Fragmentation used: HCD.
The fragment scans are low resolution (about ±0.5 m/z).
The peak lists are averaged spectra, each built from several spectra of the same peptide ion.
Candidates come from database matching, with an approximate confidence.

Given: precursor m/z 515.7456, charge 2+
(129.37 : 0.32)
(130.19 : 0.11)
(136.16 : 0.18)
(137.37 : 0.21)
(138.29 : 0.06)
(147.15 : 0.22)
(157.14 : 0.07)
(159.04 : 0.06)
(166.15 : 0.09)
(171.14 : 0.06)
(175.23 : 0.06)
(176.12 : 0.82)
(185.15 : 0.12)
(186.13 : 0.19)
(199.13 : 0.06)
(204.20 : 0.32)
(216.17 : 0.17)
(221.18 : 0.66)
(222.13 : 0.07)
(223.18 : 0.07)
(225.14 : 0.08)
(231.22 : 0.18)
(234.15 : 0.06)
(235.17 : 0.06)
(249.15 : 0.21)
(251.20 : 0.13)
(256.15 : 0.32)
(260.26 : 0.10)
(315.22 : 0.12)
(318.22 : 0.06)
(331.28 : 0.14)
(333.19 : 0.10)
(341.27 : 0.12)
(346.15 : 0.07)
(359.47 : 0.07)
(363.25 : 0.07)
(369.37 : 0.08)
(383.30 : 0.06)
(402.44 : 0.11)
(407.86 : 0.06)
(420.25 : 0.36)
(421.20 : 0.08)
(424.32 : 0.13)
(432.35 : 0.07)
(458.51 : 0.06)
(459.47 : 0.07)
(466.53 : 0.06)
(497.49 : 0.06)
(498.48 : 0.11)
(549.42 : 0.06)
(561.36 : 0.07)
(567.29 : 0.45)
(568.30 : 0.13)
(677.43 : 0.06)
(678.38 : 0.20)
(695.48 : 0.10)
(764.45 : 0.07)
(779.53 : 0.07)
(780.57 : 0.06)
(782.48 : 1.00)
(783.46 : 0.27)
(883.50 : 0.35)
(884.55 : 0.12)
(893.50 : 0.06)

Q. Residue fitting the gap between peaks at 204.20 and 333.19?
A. The residue matching the gap of 128.99 is glutamate (E), residue mass 129.04.

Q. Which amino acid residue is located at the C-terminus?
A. It is lysine (K).

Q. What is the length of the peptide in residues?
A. 9 amino acid residues.

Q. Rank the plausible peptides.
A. FTSQFSEGK - 0.99

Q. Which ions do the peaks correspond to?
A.
y7	782.48
a2	221.18
y5	567.29
y4	420.25
y8	883.50
y2	204.20
y7 isotope	783.46
y1	147.15
b2	249.15
y6-NH3	678.38
y2-H2O	186.13
b2-H2O	231.22
y5 isotope	568.30
y8 isotope	884.55
y3-H2O	315.22
y6	695.48
y3	333.19
y4 isotope	421.20
y7-H2O	764.45
b3-H2O	318.22
y6-H2O	677.43

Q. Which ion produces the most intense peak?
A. It is y7 at m/z 782.48: the last 7 residues (SQFSEGK), charge 1+.

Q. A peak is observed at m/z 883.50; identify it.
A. It is y8 at m/z 883.50: the last 8 residues (TSQFSEGK), charge 1+.

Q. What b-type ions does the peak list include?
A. b2.

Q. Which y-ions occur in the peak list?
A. y1, y2, y3, y4, y5, y6, y7 and y8.